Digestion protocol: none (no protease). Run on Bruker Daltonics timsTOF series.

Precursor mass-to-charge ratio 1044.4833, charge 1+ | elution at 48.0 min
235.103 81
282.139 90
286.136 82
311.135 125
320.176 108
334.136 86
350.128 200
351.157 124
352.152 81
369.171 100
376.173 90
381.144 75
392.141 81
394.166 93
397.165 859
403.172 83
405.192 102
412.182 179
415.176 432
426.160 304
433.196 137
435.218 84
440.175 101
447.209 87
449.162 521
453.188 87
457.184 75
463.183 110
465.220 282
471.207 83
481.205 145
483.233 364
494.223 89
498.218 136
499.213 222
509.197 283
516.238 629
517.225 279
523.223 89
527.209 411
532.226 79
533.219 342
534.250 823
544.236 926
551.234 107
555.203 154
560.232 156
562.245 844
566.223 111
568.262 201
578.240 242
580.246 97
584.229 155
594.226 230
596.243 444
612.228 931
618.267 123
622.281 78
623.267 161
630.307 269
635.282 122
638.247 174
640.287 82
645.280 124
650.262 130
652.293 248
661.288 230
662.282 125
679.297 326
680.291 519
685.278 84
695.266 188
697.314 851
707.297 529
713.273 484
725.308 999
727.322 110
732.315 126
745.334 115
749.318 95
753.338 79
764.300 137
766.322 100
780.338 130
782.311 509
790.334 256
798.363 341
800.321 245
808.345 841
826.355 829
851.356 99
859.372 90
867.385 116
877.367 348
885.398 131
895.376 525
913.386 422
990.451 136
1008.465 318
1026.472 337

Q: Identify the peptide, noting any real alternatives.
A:
1. EGIDFYTSI [0.99]

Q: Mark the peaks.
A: {"b_6": 725.308, "b_5-H2O": 544.236, "b_4-H2O": 397.165, "a_6": 697.314, "b_5": 562.245, "b_7-H2O": 808.345, "b_7": 826.355, "a_5": 534.250, "b_6-H2O": 707.297, "b_8-H2O": 895.376, "b_4": 415.176, "b_8": 913.386, "internal DFYT": 527.209, "a_7": 798.363, "precursor-H2O": 1026.472, "internal DFY": 426.160, "y_5": 630.307, "internal FYTS": 499.213, "internal FYT": 412.182, "a_8": 885.398, "y_6": 745.334, "y_6-H2O": 727.322, "y_3": 320.176, "internal FYT-H2O": 394.166, "internal YTS-H2O": 334.136, "internal GID": 286.136, "internal YTS": 352.152}

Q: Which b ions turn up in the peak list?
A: b4, b5, b6, b7 and b8.

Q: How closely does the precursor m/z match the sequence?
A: Compared with the calculated m/z (1044.4884), the error amounts to -4.9 ppm.